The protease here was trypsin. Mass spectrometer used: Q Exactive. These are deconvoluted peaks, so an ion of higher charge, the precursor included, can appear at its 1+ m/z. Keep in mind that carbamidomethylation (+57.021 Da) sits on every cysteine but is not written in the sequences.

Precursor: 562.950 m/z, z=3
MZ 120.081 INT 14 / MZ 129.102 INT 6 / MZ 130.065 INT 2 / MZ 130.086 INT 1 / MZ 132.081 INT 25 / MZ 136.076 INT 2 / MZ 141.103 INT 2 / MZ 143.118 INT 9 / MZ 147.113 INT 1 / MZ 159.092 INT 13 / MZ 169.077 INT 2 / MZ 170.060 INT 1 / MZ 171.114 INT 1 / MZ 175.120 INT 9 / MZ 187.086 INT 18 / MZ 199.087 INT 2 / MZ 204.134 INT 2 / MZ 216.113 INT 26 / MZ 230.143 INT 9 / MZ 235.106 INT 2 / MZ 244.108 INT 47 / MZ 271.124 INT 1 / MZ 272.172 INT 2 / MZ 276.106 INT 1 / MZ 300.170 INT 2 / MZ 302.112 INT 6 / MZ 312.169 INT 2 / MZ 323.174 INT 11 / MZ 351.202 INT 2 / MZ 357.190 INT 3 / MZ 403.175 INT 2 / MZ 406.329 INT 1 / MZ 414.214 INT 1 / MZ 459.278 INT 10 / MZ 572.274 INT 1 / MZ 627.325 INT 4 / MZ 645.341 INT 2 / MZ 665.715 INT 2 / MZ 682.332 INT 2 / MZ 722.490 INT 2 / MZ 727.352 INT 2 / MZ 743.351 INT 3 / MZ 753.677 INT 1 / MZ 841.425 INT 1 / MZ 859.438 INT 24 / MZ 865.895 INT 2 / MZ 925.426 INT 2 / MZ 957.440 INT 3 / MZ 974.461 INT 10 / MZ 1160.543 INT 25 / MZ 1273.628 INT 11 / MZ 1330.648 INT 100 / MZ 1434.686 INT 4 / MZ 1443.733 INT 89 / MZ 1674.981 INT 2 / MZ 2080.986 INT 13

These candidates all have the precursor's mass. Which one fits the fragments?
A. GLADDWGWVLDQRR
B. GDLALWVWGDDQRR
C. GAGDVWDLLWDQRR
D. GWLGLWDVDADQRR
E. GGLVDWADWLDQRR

D fits best. Ion matches (b and y): 5 for A, 4 for B, 3 for C, 14 for D and 3 for E.

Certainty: high
Peak labels: LG-CO internal at 143.118, imm(W) at 159.092, LG internal at 171.114, y(1) at 175.120, a(2) at 216.113, y(3) 2+ at 230.143, b(2) at 244.108, WL internal at 300.170, WD internal at 302.112, y(5) 2+ at 323.174, b(3) at 357.190, b(4) at 414.214, y(3) at 459.278, y(5)-H2O at 627.325, y(5) at 645.341, y(7)-H2O at 841.425, y(7) at 859.438, y(8)-NH3 at 957.440, y(8) at 974.461, y(9) at 1160.543, y(10) at 1273.628, y(11) at 1330.648, y(12) at 1443.733